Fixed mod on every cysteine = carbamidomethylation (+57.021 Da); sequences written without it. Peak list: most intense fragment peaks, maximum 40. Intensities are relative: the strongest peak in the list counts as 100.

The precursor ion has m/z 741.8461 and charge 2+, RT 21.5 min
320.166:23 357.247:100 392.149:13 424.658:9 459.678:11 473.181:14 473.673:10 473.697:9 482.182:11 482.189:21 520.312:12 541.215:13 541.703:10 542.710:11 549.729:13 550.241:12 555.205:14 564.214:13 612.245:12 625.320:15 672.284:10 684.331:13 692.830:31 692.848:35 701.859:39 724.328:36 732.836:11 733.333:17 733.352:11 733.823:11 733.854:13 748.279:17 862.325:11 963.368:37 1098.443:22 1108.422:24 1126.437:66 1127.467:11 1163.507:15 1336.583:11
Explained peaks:
357.247  y3 +PIK
520.312  y4 +Y
1163.507  y9
320.166  b2 +YR
748.279  b5 +GQY[+79.9663]
862.325  b6 +N
963.368  b7 +T
482.189  b7++
1126.437  b8 +Y
612.245  b9++ +P
1336.583  b10 +I
473.181  b7-H2O++
473.673  b7-NH3++
1108.422  b8-H2O
555.205  b8-NH3++
1098.443  a8
692.848  precursor-H3PO4++
732.836  precursor-H2O++
733.333  precursor-NH3++
Proposed sequence: YRGQY[+79.9663]NTYPIK
Certainty: high
Modifications: phosphorylation on Y5 | Chemical formula: C65H96N17O21P | Calculated monoisotopic mass: 1481.6704 Da | Error: +4.9 ppm | Matched intensity: 60% | Cleavages seen: 7 of 10 | Protein match: Protein transport protein Sec61 subunit alpha isoform 1 (SEC61A1, P61619) | Position in protein: 272-282 | Taxon: Homo sapiens | Observed mass: 1481.678 Da | Order not fixed by the main ion series: Y1-R2, G3-Y5

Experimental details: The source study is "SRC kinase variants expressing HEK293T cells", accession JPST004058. Source species: Homo sapiens. The sample: strain: HEK293T; material: cell lysate; extract: TiO2 phosphopeptide enrichment. enzyme=trypsin.